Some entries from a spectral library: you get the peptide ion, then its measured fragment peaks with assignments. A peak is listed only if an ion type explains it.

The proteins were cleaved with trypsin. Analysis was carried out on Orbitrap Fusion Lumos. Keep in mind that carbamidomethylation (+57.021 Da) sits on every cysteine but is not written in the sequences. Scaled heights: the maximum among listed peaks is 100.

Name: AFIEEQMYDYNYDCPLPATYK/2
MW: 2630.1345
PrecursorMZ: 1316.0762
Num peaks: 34
169.097 4 int PA
191.117 9 a2
219.113 22 b2
241.082 5 int EE-H2O
243.134 10 int IE
252.134 5 int PAT-H2O
258.107 5 int EQ
259.092 4 int EE
270.145 9 int PAT
279.097 4 int YD
310.176 9 y2
332.197 10 b3
369.140 12 int EEQ-H2O
371.177 4 int CPL
387.151 10 int EEQ
393.139 4 int DYN
411.224 15 y3
433.208 5 int PATY
461.238 6 b4
482.260 4 y4
556.204 4 int YDYN
561.302 9 y5-H2O
579.313 100 y5
590.281 6 b5
718.336 4 b6
789.450 29 y7
849.378 6 b7
949.480 21 y8
1064.508 12 y9
1227.567 11 y10
1341.611 12 y11
1504.679 12 y12
1619.706 12 y13
1782.771 6 y14
Posterior probability: 99%

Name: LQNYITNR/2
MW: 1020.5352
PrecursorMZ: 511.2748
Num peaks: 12
136.076 13 imm(Y)
175.119 24 y1
225.123 12 b2-NH3
242.150 20 b2
390.208 22 y3
503.291 21 y4
666.356 24 y5
763.371 10 y6-NH3
780.396 100 y6
890.445 19 y7-H2O
891.429 26 y7-NH3
1021.545 92 p
Posterior probability: 99%

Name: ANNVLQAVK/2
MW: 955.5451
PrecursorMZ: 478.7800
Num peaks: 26
129.102 16 y1-H2O
130.086 14 y1-NH3
147.113 33 y1
158.092 7 a2
169.061 23 b2-NH3
186.087 48 b2
186.124 14 int NV-CO
214.119 10 int NV
229.093 8 int NN
242.150 16 int LQ
246.181 16 y2
283.105 15 b3-NH3
299.172 9 int QAV
300.131 24 b3
313.187 30 int LQA
317.219 33 y3
327.203 7 int NVL
412.256 14 int VLQA
427.267 11 y4-H2O
428.252 22 y4-NH3
445.278 34 y4
558.364 100 y5
657.429 33 y6
754.447 9 y7-NH3
771.472 52 y7
868.490 7 y8-NH3
Posterior probability: 99%

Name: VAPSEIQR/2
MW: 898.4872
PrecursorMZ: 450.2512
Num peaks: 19
143.118 13 a2
157.097 5 int PS-CO
171.113 7 b2
175.119 11 y1
185.092 5 int PS
286.151 3 y2-NH3
296.125 3 int PSE-H2O
303.178 3 y2
314.136 4 int PSE
399.231 2 y3-NH3
416.262 11 y3
545.304 24 y4
614.325 4 y5-H2O
615.313 2 y5-NH3
632.336 90 y5
711.380 5 y6-H2O
712.367 3 y6-NH3
729.390 100 y6
800.424 6 y7
Posterior probability: 99%

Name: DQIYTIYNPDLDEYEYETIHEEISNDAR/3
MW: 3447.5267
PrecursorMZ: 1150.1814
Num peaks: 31
175.119 10 y1
213.087 13 int PD
227.066 10 b2-NH3
237.123 14 int YT-CO
244.093 100 b2
246.156 45 y2
265.118 14 int YT
278.114 11 int YN
357.177 39 b3
360.192 22 int IYT-H2O
378.203 8 int IYT
440.214 11 int NPDL
441.198 29 int PDLD
475.223 8 y4
562.260 18 y5
570.240 12 int PDLDE
603.276 18 b5-H2O
621.289 8 b5
675.343 17 y6
716.362 8 b6-H2O
804.383 27 y7
933.430 34 y8
1070.486 87 y9
1183.565 24 y10
1284.615 41 y11
1413.662 26 y12
1576.725 45 y13
1705.766 40 y14
1868.817 11 y15
1997.868 8 y16
2438.060 41 y20
Posterior probability: 99%

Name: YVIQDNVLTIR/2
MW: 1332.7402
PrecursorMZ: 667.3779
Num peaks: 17
136.075 47 imm(Y)
175.119 22 y1
197.128 7 int LT-H2O
215.139 31 int LT
235.144 72 a2
242.150 11 int IQ
244.092 12 int QD
245.131 7 b2-H2O
263.139 37 b2
389.251 14 y3
502.337 17 y4
715.447 38 y6
830.474 67 y7
940.520 18 y8-H2O
941.507 27 y8-NH3
958.532 98 y8
1071.613 100 y9
Posterior probability: 99%